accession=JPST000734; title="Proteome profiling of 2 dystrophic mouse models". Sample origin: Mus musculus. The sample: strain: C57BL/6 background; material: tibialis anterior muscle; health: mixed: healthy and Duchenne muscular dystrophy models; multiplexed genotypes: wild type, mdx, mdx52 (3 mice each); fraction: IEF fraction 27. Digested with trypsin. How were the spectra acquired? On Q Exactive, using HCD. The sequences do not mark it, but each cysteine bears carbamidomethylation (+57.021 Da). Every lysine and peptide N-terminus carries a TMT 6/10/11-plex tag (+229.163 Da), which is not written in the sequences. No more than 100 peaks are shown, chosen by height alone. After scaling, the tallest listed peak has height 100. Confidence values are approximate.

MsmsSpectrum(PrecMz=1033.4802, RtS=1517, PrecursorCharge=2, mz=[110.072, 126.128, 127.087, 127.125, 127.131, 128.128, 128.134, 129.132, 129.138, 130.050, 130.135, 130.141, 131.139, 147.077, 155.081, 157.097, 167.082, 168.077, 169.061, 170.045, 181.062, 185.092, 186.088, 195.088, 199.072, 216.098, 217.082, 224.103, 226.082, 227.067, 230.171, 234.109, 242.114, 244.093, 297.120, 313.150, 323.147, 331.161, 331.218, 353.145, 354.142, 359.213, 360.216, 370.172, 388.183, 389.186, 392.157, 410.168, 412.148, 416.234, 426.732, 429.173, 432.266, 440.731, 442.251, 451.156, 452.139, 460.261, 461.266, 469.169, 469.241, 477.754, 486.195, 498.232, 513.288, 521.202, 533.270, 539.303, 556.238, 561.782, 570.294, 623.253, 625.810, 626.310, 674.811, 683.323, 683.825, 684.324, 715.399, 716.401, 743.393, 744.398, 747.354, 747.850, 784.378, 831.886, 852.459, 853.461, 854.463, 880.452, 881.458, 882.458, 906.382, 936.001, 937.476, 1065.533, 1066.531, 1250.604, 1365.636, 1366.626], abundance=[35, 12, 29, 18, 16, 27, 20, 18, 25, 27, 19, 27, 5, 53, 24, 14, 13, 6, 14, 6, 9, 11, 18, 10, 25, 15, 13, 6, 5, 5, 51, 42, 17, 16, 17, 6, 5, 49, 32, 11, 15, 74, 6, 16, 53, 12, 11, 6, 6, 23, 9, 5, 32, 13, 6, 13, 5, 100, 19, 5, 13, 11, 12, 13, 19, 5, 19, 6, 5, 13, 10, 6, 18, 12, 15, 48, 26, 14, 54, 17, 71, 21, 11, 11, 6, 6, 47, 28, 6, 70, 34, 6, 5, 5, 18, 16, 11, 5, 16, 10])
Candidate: ETPWHGQGQDQGQGPSQ
How sure: very strong, 99%
Other contenders: -
Modified residues: only the fixed ones
Chemical formula: C84[13C]4H129N26[15N]O31
Monoisotopic mass: 2064.9452 Da
Precursor error: +0.3 ppm
Bonds covered: 14 of 16
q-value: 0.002
Species: Mus musculus
Measured neutral mass: 2064.946 Da
Specificity: one end was not made by the enzyme
Ions assigned:
m/z 110.07: immonium H
m/z 126.13: tag reporter
m/z 127.09: int. GP-CO
m/z 127.13: tag reporter
m/z 127.13: tag reporter
m/z 128.13: tag reporter
m/z 128.13: tag reporter
m/z 129.13: tag reporter
m/z 129.14: tag reporter
m/z 130.14: tag reporter
m/z 130.14: tag reporter
m/z 131.14: tag reporter
m/z 147.08: y1
m/z 155.08: int. GP
m/z 157.10: int. PS-CO
m/z 167.08: int. PS-H2O
m/z 185.09: int. PS
m/z 186.09: int. GQ
m/z 195.09: int. HG
m/z 216.10: y2-H2O
m/z 217.08: y2-NH3
m/z 224.10: int. GPS-H2O
m/z 230.17: tag ion
m/z 234.11: y2
m/z 242.11: int. GPS
m/z 244.09: int. QD
m/z 313.15: y3-H2O
m/z 323.15: int. HGQ
m/z 331.16: y3
m/z 331.22: a1
m/z 359.21: b1
m/z 360.22: b1+i
m/z 370.17: y4-H2O
m/z 388.18: y4
m/z 389.19: y4+i
m/z 429.17: int. QGQD
m/z 432.27: a2
m/z 442.25: b2-H2O
m/z 460.26: b2
m/z 461.27: b2+i
m/z 498.23: y5-H2O
m/z 539.30: b3-H2O
m/z 556.24: y6-NH3
m/z 561.78: b8(2+)
m/z 625.81: b9(2+)
m/z 626.31: b9(2+)+i
m/z 674.81: b10-NH3(2+)
m/z 683.32: b10(2+)
m/z 683.83: b10(2+)+i
m/z 684.32: b10(2+)+2i
m/z 715.40: a4
m/z 716.40: a4+i
m/z 743.39: b4
m/z 744.40: b4+i
m/z 747.35: b11(2+)
m/z 747.85: b11(2+)+i
m/z 852.46: a5
m/z 853.46: a5+i
m/z 854.46: a5+2i
m/z 880.45: b5
m/z 881.46: b5+i
m/z 882.46: b5+2i
m/z 937.48: b6
m/z 1065.53: b7
m/z 1066.53: b7+i
m/z 1250.60: b9
m/z 1365.64: b10